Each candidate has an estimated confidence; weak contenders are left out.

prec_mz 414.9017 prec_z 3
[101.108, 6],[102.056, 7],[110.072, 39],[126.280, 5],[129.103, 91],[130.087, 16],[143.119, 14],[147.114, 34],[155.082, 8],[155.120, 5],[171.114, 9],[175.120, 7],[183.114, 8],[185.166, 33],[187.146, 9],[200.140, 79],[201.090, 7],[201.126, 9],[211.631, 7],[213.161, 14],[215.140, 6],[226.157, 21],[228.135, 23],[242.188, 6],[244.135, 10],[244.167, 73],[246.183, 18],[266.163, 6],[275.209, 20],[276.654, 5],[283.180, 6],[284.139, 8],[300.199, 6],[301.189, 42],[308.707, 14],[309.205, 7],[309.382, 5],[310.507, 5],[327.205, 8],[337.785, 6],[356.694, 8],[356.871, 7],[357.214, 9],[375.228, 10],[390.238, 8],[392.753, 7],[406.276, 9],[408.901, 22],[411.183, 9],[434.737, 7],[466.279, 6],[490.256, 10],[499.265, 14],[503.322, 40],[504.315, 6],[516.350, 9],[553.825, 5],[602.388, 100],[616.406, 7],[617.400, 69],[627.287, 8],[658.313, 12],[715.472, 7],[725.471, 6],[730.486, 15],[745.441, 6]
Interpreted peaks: 147.114 (y1), 246.183 (y2), 375.228 (y3), 503.322 (y4), 616.406 (y5), 308.707 (y5^2), 745.441 (y6), 266.163 (b2), 627.287 (b5), 434.737 (b7^2), 499.265 (b8^2), 129.103 (y1-18), 130.087 (y1-17), 357.214 (y3-18), 300.199 (y5-17^2), 490.256 (b8-18^2), 408.901 (precursor-18^3), 101.108 (Imm-K), 102.056 (Imm-E), 110.072 (Imm-H)
Ranking:
1. HKTMEIKEVK: 99%
Mods: none
Molecular formula: C54H95N15O16S
Error: +2.5 ppm
Bond coverage: 7 of 9
From protein: Translation initiation factor IF-3 (infC, A0A8S0XAJ7)
Precursor neutral mass: 1241.683 Da
Residues whose order the peaks leave open: H1-K2, T3-M4

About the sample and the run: Sample organism: Acididesulfobacillus acetoxydans. Conditions of this sample: strain: DSM 29876; material: cells; medium: anoxic basal medium with glycerol and yeast extract; time: mid-exponential phase; treatment: sulfate as electron acceptor (20 mM sulfate). Protease: trypsin. Instrument = Orbitrap Exploris 480; fragmentation = HCD.